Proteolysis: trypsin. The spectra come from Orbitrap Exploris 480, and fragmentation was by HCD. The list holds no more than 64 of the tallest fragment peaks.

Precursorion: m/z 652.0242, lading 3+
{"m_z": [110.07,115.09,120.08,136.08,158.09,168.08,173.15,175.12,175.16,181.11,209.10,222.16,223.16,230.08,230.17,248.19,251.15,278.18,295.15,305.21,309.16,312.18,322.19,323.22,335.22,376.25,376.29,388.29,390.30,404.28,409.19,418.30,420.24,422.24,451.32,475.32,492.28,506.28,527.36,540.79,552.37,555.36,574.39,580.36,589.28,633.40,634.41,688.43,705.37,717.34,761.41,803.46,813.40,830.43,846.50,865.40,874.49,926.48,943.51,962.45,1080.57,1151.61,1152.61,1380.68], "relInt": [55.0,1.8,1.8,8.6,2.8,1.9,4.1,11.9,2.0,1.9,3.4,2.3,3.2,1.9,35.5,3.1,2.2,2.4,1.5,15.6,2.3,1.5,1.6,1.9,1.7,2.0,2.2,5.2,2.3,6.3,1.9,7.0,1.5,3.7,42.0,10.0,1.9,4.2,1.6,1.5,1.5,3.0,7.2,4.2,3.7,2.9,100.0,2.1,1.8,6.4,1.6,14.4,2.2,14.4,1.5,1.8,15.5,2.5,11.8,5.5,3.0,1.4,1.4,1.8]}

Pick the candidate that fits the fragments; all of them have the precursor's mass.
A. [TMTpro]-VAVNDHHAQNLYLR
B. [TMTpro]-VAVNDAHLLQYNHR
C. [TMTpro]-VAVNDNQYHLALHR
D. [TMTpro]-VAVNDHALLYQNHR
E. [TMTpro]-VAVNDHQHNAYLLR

[TMTpro]-VAVNDAHLLQYNHR, labeled B.

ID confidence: 0.99
Labelled peaks:
  110.07 H immonium
  136.08 Y immonium
  158.09 y(1)-NH3
  175.12 y(1)
  181.11 int. AH-CO
  209.10 int. AH
  223.16 int. HL-CO
  230.08 int. ND
  251.15 int. HL
  305.21 whole tag
  312.18 y(2)
  322.19 int. AHL
  376.29 a(1)
  404.28 b(1)
  409.19 y(3)-NH3
  475.32 b(2)
  506.28 b(7) 2+
  540.79 y(8) 2+
  574.39 b(3)
  589.28 y(4)
  688.43 b(4)
  717.34 y(5)
  803.46 b(5)
  813.40 y(6)-NH3
  830.43 y(6)
  846.50 a(6)
  874.49 b(6)
  926.48 y(7)-NH3
  943.51 y(7)
  1080.57 y(8)
  1151.61 y(9)
  1152.61 y(9) M+1
  1380.68 y(11)